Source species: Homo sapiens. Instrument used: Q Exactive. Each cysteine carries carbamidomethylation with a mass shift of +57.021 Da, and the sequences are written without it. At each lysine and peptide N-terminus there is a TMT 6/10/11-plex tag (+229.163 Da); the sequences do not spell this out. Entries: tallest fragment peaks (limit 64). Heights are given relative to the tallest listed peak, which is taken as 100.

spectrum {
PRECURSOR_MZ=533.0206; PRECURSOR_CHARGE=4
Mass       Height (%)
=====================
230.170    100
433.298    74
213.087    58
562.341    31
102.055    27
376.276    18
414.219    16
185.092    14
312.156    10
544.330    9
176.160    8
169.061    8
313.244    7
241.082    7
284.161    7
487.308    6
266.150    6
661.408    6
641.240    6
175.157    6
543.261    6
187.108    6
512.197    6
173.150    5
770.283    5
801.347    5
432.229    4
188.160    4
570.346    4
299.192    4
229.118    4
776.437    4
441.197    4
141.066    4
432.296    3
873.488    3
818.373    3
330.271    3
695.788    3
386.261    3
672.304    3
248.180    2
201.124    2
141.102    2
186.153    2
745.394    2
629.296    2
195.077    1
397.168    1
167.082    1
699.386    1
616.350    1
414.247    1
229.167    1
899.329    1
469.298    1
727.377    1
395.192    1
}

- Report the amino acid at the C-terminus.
  K (lysine).

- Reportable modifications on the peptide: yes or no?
  Yes. The peptide carries the following: phosphorylation on S1.

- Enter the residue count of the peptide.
  Number of residues: 12.

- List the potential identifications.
  S[Phospho]DEEEKPDVEGK
Match confidence: high, 99%

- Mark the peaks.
  102.055 Imm-E, 230.170 intact tag, 312.156 internal-PDV, 376.276 y1, 397.168 b1, 414.219 b2-H3PO4, 433.298 y2, 441.197 internal-PDVE, 512.197 b2, 543.261 b3-H3PO4, 544.330 y3-H2O, 562.341 y3, 570.346 internal-KPD, 616.350 internal-EEK, 641.240 b3, 661.408 y4, 672.304 b4-H3PO4, 699.386 internal-EKPD, 745.394 internal-EEEK, 770.283 b4, 776.437 y5, 801.347 b5-H3PO4, 873.488 y6, 899.329 b5

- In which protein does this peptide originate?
  Transcription elongation factor A protein-like 3 (TCEAL3, Q969E4), residues 30 to 41.

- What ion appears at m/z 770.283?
  Ion: b4. m/z: 770.283. Corresponds to the first 4 residues (SDEE), charge 1+.